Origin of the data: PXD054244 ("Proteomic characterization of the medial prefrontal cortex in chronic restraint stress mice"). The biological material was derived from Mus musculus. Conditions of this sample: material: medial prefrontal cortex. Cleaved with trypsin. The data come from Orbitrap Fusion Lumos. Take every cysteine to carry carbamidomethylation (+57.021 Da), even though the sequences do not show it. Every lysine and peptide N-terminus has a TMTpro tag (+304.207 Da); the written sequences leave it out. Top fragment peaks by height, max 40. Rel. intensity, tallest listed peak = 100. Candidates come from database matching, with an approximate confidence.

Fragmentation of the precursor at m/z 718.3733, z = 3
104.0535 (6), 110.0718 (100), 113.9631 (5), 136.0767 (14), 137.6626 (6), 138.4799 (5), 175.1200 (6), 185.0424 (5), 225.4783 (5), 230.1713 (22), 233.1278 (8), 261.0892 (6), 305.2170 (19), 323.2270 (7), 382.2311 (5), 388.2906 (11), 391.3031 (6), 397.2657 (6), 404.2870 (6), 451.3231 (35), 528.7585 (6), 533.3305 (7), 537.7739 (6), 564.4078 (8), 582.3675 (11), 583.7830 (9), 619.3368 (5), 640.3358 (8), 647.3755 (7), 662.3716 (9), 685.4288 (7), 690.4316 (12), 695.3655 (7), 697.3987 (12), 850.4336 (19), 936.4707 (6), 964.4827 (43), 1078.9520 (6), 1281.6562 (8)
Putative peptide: VEEGMNHINQDMK, probability 99%
Modifications: only the fixed ones | Elemental formula: C78[13C]14H151N21[15N]4O29S2 | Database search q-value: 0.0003 | Taxon: Mus musculus | Measured neutral mass: 2152.098 Da
Ion assignments: {"M immonium": 104.0535, "H immonium": 110.0718, "tag ion": 305.2170, "b1": 404.2870, "y1": 451.3231, "b2": 533.3305, "y2": 582.3675, "b3": 662.3716, "y3": 697.3987, "b5": 850.4336, "b6": 964.4827}